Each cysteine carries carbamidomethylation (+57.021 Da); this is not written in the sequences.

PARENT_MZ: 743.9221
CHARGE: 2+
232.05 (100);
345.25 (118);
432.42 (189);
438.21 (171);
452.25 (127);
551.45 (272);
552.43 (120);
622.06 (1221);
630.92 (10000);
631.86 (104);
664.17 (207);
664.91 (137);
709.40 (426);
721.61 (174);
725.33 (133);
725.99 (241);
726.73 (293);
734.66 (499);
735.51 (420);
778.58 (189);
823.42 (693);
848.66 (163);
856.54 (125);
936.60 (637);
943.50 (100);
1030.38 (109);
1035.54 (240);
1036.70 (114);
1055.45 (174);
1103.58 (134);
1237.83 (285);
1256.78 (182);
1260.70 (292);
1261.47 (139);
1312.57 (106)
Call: LLPQVLNSW(kyn)SIGR, 90%
Modified residues: oxidation to kynurenine on W9
Calculated monoisotopic mass: 1485.8304 Da
Precursor error: -0.5 ppm
Backbone bonds with an ion: 6 of 12
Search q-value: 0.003
Protein: Proline-, glutamic acid- and leucine-rich protein 1 (PELP1, Q8IZL8)
Protein positions: 401-413
Taxon: Homo sapiens
Measured neutral mass: 1485.830 Da
Interpreted peaks:
| m/z | ion |
|---|---|
| 630.92 | y11²⁺ |
| 622.06 | y11-H2O²⁺ or y5 |
| 823.42 | y7 |
| 936.60 | y8 |
| 709.40 | y6 |
| 1260.70 | y11 |
| 1237.83 | b11-H2O |
| 551.45 | b5 |
| 1035.54 | y9 |
| 552.43 | b5+i |
| 345.25 | y3 |
| 1036.70 | y9+i |

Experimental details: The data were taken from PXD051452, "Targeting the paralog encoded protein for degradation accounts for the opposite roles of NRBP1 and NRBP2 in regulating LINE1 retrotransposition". The origin of the sample is Homo sapiens. Experimental condition: strain: MCF-7; material: cells; extract: immunoprecipitate, in-gel trypsin digest. Proteolytic enzyme: trypsin. Expect fragment mass errors of up to 0.5 m/z.